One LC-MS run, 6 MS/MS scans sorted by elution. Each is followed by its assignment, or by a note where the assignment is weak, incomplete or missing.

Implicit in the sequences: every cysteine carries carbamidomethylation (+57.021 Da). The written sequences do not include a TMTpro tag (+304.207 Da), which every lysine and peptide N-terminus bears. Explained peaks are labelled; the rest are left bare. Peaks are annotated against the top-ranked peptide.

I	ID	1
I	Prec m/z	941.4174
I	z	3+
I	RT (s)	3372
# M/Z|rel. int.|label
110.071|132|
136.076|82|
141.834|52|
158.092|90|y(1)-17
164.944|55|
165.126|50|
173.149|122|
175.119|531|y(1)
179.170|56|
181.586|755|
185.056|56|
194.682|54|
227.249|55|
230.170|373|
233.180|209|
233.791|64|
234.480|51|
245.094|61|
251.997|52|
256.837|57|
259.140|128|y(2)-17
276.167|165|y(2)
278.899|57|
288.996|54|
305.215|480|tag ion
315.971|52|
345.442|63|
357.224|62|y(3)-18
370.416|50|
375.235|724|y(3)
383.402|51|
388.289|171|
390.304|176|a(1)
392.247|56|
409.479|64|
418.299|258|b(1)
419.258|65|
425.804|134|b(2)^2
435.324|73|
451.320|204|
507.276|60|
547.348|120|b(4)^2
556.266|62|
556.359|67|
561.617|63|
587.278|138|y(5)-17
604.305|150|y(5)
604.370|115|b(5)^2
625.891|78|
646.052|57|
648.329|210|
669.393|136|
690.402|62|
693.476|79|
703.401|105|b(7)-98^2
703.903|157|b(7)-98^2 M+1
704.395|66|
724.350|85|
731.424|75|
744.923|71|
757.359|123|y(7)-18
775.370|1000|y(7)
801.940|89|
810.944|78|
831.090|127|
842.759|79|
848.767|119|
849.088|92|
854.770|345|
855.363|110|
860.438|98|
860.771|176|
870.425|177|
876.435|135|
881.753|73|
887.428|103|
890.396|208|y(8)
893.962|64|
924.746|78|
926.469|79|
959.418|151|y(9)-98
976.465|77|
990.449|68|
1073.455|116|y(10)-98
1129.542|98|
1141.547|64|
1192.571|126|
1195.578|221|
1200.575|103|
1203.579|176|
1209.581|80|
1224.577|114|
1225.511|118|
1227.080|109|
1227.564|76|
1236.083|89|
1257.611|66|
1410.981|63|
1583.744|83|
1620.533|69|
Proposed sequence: LKNENES[Phospho]M[Oxidation]NS[Phospho]DGNNDVTR with an M+1 precursor
Conf.: almost certain
Molecular formula: C94[13C]14H181N29[15N]4O48P2S
Backbone bonds with an ion: 10 of 17
Measured neutral mass: 2821.230 Da (M+1 peak)

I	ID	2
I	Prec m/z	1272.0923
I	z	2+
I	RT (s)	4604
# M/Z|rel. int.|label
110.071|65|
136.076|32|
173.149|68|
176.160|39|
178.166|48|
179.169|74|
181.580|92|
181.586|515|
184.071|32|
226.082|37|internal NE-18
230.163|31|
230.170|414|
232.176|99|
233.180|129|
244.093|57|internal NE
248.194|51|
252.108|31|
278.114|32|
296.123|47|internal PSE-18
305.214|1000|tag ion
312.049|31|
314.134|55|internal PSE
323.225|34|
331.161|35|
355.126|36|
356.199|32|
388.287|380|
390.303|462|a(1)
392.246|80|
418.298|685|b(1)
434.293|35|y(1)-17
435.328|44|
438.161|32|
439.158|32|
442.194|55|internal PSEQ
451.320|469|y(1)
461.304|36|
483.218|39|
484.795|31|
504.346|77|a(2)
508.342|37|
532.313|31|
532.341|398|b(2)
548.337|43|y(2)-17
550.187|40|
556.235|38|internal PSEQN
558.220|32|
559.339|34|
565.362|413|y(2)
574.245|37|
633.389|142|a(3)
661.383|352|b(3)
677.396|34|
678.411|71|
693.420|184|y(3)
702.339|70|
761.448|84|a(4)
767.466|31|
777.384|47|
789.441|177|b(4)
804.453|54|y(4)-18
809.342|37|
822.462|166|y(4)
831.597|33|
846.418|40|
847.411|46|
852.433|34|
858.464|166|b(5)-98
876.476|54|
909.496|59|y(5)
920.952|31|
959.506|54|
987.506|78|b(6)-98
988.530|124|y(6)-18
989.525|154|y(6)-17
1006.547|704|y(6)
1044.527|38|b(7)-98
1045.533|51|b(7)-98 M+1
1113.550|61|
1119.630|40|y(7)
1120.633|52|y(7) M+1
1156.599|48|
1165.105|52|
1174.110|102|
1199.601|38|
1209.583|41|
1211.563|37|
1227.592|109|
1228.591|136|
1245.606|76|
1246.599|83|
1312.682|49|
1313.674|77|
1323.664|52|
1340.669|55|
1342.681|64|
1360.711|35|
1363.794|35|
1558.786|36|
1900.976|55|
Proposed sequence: INEQS[Phospho]EGS[Phospho]NLPSEQNK with an M+1 precursor
Conf.: highly likely
Molecular formula: C87[13C]14H168N24[15N]4O43P2
Backbone bonds with an ion: 11 of 15
Measured neutral mass: 2542.170 Da (M+1 peak)

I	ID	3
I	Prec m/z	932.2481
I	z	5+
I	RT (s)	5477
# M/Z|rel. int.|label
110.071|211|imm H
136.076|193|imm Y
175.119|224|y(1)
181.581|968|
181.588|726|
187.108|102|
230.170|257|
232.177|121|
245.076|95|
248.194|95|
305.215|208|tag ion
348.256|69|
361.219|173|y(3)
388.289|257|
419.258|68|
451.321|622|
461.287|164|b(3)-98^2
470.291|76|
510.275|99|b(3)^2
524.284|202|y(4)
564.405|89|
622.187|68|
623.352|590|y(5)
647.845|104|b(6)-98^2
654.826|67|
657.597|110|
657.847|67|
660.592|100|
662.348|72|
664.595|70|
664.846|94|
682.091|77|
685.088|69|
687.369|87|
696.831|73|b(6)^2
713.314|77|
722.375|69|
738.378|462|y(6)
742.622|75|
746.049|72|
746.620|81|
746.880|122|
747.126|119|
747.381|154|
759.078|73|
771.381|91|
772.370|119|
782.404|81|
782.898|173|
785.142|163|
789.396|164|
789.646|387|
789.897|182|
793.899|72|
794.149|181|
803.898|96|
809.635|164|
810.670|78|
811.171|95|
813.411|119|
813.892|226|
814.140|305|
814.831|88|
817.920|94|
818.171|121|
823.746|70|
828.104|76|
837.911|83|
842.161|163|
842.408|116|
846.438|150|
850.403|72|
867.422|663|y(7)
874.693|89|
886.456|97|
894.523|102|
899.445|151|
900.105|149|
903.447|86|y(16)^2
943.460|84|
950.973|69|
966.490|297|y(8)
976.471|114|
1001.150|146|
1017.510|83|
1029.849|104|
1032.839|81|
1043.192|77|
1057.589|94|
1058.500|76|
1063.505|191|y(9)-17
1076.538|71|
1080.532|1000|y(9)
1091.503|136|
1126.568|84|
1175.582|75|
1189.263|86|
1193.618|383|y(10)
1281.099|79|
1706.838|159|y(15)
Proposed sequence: KS[Phospho]DEEDNES[Phospho]VKHENHVNDGNLLNVEDVYSVR with an M+1 precursor
Conf.: more likely than not
Runners-up: KS[Phospho]DEEDNES[Phospho]VKHEN[Deamidated]HVNDGNLLNVEDVYSVR - less likely
Measured neutral mass: 4656.204 Da (M+1 peak)

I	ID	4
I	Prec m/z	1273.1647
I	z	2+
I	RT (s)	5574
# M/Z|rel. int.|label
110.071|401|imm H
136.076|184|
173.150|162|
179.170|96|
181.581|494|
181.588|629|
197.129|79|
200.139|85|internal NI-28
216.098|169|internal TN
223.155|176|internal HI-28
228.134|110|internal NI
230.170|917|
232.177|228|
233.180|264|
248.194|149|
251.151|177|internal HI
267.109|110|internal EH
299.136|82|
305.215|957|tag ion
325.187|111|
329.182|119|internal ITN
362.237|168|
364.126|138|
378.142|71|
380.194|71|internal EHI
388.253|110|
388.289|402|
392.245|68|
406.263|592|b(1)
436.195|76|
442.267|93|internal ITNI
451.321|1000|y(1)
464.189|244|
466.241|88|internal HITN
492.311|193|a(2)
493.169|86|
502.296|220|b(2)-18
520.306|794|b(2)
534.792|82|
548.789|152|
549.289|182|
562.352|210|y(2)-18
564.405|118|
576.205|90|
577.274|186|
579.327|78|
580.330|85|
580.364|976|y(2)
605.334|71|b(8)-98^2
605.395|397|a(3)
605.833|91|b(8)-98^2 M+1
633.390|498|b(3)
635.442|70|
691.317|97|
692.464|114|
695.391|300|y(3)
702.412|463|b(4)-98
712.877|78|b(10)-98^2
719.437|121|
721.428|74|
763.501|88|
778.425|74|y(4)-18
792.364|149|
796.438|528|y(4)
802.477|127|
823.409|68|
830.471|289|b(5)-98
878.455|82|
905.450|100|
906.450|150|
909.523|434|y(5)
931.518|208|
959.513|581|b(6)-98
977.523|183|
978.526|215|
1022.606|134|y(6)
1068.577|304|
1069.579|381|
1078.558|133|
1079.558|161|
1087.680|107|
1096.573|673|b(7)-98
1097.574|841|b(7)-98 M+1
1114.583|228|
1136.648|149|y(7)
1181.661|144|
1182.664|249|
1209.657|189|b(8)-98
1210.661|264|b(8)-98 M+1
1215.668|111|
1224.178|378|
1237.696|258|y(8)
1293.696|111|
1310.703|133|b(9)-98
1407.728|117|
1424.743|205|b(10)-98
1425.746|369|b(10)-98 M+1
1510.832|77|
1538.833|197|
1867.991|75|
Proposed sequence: TNIS[Phospho]QEHITNILTDEK with an M+1 precursor
Conf.: highly likely
Molecular formula: C94[13C]14H181N24[15N]4O39P
Backbone bonds with an ion: 11 of 15
Measured neutral mass: 2544.315 Da (M+1 peak)

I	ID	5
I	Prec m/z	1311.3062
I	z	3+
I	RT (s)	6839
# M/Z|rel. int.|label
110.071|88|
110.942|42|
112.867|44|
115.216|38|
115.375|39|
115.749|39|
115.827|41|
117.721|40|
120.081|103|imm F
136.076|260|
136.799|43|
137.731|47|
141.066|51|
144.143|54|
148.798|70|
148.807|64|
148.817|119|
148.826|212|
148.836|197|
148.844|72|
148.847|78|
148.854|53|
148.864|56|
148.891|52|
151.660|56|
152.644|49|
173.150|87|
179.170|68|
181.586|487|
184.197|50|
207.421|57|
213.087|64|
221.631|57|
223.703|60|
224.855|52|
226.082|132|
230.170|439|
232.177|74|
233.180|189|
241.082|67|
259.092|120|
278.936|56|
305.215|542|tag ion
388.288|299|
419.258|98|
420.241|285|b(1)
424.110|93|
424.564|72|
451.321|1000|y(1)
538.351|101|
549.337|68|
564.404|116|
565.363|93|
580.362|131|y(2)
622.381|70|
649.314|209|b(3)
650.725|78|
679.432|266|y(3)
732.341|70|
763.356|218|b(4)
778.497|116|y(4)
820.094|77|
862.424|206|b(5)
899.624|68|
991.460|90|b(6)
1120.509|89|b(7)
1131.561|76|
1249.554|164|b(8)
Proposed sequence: DNDNVEEEPACFLKDTT[Phospho]DEELVVEK with an M+1 precursor
Conf.: about even
Runners-up: DNDNVEEEPACFLKDT[Phospho]TDEELVVEK with an M+1 precursor - about even
Measured neutral mass: 3930.897 Da (M+1 peak)

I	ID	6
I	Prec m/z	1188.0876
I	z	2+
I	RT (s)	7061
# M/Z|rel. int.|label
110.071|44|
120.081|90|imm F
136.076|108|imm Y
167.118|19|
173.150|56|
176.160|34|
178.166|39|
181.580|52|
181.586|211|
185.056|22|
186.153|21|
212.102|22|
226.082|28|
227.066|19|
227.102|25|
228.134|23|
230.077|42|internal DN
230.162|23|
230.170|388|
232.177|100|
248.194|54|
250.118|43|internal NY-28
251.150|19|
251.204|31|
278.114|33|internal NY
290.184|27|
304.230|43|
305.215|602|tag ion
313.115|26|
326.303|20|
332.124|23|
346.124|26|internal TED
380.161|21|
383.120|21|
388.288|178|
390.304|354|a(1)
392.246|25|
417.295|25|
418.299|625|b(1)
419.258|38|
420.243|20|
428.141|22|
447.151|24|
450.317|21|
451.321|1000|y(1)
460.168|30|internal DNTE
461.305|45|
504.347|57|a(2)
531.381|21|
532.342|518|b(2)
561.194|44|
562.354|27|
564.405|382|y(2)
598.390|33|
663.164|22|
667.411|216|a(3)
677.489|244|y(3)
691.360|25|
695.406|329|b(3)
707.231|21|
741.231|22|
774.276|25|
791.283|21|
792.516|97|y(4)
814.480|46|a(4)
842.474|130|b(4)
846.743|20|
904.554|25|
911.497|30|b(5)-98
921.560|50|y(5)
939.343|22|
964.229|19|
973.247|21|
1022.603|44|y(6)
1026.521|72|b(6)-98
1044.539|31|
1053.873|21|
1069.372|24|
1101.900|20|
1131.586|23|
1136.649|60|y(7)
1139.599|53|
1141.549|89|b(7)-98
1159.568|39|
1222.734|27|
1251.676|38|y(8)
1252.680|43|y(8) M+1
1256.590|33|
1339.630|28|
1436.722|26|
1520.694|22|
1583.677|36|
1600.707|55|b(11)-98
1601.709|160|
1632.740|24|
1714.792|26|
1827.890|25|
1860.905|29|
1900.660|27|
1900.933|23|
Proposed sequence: INYFS[Phospho]DDNTEDIIK
Conf.: almost certain
Molecular formula: C90[13C]14H162N19[15N]4O37P
Backbone bonds with an ion: 12 of 13
Measured neutral mass: 2374.161 Da

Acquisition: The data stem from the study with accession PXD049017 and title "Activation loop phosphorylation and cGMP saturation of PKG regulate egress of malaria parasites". The specimen is from Plasmodium falciparum 3D7. Experimental condition: strain: 3D7; material: schizonts; treatment: compound 2 for 2 h then washout for 15 min; extract: phosphopeptides (SMOAC TiO2 and Fe-NTA), high pH reversed-phase fraction; tmt mix: PKG-GFP control, pkg T695A and pkg T695E lines (rapamycin treated), 3 biological x 2 technical replicates; fraction: 4. The proteins were cleaved with trypsin. Instrument: Orbitrap Eclipse; fragmentation: HCD.